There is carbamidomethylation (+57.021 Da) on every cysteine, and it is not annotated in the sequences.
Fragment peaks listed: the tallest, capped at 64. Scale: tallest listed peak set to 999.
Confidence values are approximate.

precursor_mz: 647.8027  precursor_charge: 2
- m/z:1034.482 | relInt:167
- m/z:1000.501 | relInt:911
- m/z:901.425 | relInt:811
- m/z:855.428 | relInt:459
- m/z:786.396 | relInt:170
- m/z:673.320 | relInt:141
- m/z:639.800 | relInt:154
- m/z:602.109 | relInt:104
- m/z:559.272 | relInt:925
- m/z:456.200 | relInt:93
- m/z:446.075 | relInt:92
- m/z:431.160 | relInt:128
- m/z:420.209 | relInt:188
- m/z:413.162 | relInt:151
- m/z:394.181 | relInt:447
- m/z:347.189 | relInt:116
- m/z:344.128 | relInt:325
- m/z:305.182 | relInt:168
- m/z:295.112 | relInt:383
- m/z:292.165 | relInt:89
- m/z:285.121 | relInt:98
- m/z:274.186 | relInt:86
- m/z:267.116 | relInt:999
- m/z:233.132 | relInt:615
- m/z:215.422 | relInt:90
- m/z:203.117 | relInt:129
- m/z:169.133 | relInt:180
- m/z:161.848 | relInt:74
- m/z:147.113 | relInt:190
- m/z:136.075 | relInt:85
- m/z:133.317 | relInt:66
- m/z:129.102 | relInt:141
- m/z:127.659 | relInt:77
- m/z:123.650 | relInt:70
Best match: M(ox)FVDLNPDAEK
Assignment confidence: near certain
Formula: C56H87N13O20S; Precursor mass error: -0.2 ppm; Matched intensity: 59%; Cleavages seen: 7 of 10; Residues whose order the peaks leave open: M1-F2, P7-D8, A9-E10
What each peak is: {"y1": 147.11, "y3": 347.19, "y5": 559.27, "y6": 673.32, "y7": 786.40, "y8": 901.43, "y9": 1000.50, "b2": 295.11, "b3": 394.18, "y1-H2O": 129.10, "a2": 267.12}

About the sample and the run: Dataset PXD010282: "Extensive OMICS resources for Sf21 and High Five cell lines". Species in the dataset: Spodoptera frugiperda and Trichoplusia ni. The sample: strain: High Five; material: cells; extract: tryptic peptides, high pH reversed-phase prefractionated; method: MaxQuant Andromeda peak list, HCD FTMS. Proteins were cut into peptides with trypsin. The software merged each recognised isotope cluster into one peak at charge 1.